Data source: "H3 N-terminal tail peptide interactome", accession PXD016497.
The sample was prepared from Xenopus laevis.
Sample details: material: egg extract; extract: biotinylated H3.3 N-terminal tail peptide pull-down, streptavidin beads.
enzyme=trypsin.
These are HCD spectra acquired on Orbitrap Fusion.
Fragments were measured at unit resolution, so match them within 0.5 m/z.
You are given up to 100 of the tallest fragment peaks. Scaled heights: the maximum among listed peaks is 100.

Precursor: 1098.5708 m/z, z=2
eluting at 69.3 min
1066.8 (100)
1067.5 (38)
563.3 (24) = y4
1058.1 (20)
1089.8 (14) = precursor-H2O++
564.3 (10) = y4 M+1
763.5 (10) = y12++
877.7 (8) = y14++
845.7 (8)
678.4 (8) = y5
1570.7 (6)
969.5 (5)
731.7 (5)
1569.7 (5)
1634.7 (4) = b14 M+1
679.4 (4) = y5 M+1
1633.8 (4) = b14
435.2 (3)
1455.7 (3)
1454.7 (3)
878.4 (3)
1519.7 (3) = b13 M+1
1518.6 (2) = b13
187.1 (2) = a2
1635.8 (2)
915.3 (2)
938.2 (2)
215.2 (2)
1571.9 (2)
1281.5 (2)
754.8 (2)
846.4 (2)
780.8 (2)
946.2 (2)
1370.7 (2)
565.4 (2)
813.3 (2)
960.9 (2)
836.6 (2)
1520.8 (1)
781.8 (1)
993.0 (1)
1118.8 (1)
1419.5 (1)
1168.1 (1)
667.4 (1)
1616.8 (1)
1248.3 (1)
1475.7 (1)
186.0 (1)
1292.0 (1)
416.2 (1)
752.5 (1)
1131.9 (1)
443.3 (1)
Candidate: TLLDIDNTRM[Oxidation]TLDDFRIK
How sure: 90%
Not ruled out: none
Chemical formula: C94H158N26O32S
Share of listed intensity explained: 27%
Bond coverage: 4 of 17
Protein match: Keratin, type I cytoskeletal 9 (KRT9, P35527)
Position in protein: 225-242
Protein's organism: Homo sapiens
Precursor neutral mass: 2195.127 Da
Order taken from the database: T1-D4, I5-D6, N7-D13, F15-K18